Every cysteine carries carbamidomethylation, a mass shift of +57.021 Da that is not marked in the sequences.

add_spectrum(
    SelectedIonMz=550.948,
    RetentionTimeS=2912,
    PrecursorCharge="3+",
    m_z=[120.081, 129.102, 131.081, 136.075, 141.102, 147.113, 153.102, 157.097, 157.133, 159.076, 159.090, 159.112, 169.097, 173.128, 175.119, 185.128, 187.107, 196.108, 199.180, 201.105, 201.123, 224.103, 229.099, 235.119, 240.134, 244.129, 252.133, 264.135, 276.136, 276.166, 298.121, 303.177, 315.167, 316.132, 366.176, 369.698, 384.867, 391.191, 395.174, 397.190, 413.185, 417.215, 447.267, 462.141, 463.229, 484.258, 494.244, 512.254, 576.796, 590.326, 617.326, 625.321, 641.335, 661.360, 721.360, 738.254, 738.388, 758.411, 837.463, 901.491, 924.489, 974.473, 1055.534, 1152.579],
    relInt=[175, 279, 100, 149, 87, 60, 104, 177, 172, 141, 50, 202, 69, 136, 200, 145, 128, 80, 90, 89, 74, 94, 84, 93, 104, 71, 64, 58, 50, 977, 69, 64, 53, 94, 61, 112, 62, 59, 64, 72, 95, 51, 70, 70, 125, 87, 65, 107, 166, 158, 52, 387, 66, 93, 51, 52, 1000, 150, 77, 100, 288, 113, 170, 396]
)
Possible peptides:
  ASVGAP[Oxidation]PMSVPHLDTR | 0.50
  ASVGAPPM[Oxidation]SVPHLDTR | 0.45
Neutral mass: 1649.822 Da
Peak assignments for the leading candidate:
  738.388 y6
  276.166 y2
  1152.579 y10
  924.489 y8
  129.102 internal-VG-28
  159.112 internal-SV-28
  175.119 y1
  157.097 internal-VG
  1055.534 y9
  576.796 y10^2
  159.076 b2
  187.107 internal-SV
  463.229 internal-PHLD
  369.698 y6^2
  512.254 internal-PMSVP
  240.134 b3-18
  131.081 a2
  413.185 internal-AP[Oxidation]PM
  316.132 internal-PMS
  235.119 internal-PH
  201.105 internal-PM-28
  229.099 internal-PM
  837.463 y7
  244.129 y4-17^2
  169.097 internal-SV-18
  298.121 internal-PMS-18
  641.335 y5
  366.176 internal-HLD
  391.191 y3
  315.167 b4
  721.360 y6-17

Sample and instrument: Protease used: trypsin. Instrument and fragmentation method: Q Exactive, HCD.